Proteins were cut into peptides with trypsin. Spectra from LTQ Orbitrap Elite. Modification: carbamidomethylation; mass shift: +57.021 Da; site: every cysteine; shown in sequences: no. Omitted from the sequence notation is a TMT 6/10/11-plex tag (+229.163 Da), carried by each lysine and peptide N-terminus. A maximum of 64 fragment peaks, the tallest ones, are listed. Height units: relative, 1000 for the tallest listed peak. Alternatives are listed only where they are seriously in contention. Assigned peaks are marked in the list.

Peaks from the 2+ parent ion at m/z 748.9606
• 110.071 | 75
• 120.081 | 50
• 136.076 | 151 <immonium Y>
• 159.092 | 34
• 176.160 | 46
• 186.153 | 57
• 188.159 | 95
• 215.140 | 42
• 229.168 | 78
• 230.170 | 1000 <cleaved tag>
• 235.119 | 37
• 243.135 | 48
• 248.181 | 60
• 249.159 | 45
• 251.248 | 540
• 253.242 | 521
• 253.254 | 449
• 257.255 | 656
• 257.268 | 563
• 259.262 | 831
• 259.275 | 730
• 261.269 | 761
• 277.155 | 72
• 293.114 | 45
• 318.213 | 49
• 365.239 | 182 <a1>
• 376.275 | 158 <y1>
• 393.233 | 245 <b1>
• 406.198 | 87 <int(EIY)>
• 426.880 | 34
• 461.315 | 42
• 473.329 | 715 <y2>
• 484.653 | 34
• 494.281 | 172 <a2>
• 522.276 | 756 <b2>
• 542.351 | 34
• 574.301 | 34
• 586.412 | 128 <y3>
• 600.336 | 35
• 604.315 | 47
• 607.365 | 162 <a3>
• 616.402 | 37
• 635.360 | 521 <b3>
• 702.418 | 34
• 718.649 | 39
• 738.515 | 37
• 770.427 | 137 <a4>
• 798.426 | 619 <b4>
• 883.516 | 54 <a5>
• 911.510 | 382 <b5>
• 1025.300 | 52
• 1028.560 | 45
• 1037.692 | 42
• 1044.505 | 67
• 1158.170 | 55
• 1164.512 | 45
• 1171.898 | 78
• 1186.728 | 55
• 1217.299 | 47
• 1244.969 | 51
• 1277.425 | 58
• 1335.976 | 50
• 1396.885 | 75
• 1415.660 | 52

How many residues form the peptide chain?
8 amino acid residues.

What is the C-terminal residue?
Lysine [K].

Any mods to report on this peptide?
None to report.

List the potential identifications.
YEIYLLPK [98%]

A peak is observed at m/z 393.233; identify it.
m/z 393.233 corresponds to b1, i.e. the first residue (Y), charge 1+.

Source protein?
Phosphatidylinositol glycan, class S (MGAL_10B050089, A0A8B6DEL7), residues 138 to 145.